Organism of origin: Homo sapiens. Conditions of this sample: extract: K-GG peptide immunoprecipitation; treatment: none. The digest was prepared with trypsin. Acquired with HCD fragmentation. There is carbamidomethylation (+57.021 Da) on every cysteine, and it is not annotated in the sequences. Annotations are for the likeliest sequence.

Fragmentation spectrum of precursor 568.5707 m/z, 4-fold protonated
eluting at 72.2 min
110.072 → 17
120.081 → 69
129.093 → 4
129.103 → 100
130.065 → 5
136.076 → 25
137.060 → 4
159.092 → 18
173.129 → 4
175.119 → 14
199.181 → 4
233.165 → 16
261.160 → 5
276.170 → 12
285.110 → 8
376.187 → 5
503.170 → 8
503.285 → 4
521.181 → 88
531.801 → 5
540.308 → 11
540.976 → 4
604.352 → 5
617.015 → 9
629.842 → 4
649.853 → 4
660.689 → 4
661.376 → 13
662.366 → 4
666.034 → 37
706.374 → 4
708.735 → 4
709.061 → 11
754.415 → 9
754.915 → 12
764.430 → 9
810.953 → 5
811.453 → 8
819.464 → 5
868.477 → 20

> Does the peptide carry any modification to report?
No reportable modification.

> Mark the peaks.
y1 at 175.119; y5 at 706.374; y6 at 819.464; y8^2+ at 540.308; y9^2+ at 604.352; y10^2+ at 661.376; y11^2+ at 754.415; y11^3+ at 503.285; y12^2+ at 810.953; y12^3+ at 540.976; y13^2+ at 868.477; y14^3+ at 617.015; y15^3+ at 666.034; y16^3+ at 708.735; b2 at 276.170; b6 at 764.430; y8-17^2+ at 531.801; internal FL-28 at 233.165; internal FL at 261.160; internal FLD at 376.187; imm(H) at 110.072; imm(F) at 120.081; imm(W) at 159.092; y11^2+ 13C at 754.915; y12^2+ 13C at 811.453

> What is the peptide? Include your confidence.
- FKFLDLWNKFLLEHHKR (confidence 0.99)

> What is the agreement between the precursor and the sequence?
The computed m/z is 568.5692; the error is therefore +2.7 ppm.

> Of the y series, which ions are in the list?
y1, y5, y6, y8, y9, y10, y11, y12, y13, y14, y15 and y16.

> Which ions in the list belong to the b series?
b2 and b6.

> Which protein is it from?
DCN1-like protein 1 (DCUN1D1, Q96GG9), residues 190 to 206.